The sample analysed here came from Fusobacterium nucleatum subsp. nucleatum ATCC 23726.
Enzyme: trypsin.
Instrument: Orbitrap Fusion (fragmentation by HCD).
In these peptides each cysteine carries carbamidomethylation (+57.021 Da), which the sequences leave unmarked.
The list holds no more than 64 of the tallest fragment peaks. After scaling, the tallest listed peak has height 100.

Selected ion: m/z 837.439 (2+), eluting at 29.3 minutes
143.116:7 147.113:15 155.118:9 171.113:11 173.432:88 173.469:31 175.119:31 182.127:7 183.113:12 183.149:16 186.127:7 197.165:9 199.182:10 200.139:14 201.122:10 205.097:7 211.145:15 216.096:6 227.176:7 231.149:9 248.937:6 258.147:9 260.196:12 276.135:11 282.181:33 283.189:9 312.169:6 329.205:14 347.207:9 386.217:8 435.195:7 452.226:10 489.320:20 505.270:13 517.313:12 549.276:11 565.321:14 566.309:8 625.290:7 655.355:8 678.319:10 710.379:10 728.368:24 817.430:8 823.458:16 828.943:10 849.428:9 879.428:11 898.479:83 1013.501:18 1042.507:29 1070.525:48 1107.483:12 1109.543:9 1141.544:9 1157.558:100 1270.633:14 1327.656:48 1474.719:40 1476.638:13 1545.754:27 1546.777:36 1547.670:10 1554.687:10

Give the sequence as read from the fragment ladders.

Since the precursor at m/z 837.439 has charge 2+, its neutral mass is 1672.863 Da.

The y series goes from the C-terminus, and its starting value is water plus a proton (19.018):
y1 175.119: +156.101 = R
y3 452.226: +277.107 = tentatively N + Y, order unknown
y5 728.368: +276.142 = tentatively L/I + Y, order unknown
y7 898.479: +170.111 = tentatively A + V, or G + L/I, order unknown
y8 1013.501: +115.022 = D
y9 1070.525: +57.024 = G
y10 1157.558: +87.033 = S
y11 1270.633: +113.075 = L/I
y12 1327.656: +57.023 = G
y13 1474.719: +147.063 = F
y14 1545.754: +71.035 = A
From the end of the y ladder to the whole peptide (MH+): 128.12 = K

Here is the b series, read from the N-terminus and starting from a proton (1.007):
b2 200.139: +199.132 = tentatively A + K, order unknown
b3 347.207: +147.068 = F
b5 517.313: +170.106 = tentatively A + V, or G + L/I, order unknown
b? 1109.543: +592.230 = an unassigned stretch

Across the two ladders, b 1109.543 to the complement of y 728.368: 163.03 = Y
Across the two ladders, b 1109.543 to the complement of y 452.226: 113.11 = L/I

From these steps alone: KAFGLSGD[gap 170.111]YL[gap 277.107]R. L is written for L/I.

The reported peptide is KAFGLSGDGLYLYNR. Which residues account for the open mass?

- GL: calculated 170.106, observed 170.111
- YN: calculated 277.106, observed 277.107
Peptide mass: 1672.857 Da (calculated).

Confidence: very high, 99%
Fragment ions:
internal GL-28: 143.12
internal GL: 171.11
y1: 175.12
b2-18: 182.13
b2-17: 183.11
b2: 200.14
internal LS: 201.12
internal FG: 205.10
internal AFG: 276.14
b3: 347.21
b4-18: 386.22
y3-17: 435.20
y3: 452.23
a5: 489.32
b5: 517.31
y5: 728.37
y7: 898.48
y8: 1013.50
y9: 1070.53
b11: 1109.54
y10: 1157.56
y11: 1270.63
y12: 1327.66
y13: 1474.72
y14: 1545.75